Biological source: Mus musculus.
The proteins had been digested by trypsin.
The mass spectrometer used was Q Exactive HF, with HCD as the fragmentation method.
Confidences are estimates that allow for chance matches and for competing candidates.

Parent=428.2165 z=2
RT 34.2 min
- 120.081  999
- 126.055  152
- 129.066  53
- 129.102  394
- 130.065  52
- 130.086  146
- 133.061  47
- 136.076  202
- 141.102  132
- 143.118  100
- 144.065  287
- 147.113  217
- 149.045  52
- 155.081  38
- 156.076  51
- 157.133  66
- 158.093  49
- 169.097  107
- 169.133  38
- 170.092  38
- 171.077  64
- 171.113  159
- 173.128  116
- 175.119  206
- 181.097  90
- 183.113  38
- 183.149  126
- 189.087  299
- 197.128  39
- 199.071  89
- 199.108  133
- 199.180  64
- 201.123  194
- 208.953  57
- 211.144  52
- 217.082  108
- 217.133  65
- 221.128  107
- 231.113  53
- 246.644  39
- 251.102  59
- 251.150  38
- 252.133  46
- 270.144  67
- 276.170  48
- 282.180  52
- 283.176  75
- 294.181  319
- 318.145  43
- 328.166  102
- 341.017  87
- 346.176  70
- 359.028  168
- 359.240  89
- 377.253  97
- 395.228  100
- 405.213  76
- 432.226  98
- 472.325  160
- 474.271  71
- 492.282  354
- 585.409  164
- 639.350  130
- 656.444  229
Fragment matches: {"147.113": "y1+", "294.181": "y2+", "395.228": "y3+", "492.282": "y4+", "246.644": "y4++", "639.350": "y5+", "217.082": "b2+", "129.102": "y1-H2O+", "130.086": "y1-NH3+", "276.170": "y2-H2O+", "474.271": "y4-H2O+", "199.071": "b2-H2O+", "189.087": "a2+", "328.166": "internal TFP-H2O", "346.176": "internal TFP", "120.081": "immonium F"}
Likeliest peptide: DTFPTFK (99%)
Mods: none
Elemental formula: C41H58N8O12
Theoretical neutral mass: 854.4174 Da
Error: +1.2 ppm
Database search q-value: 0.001
Observed mass: 854.418 Da
Peptide ends: one end was not made by the enzyme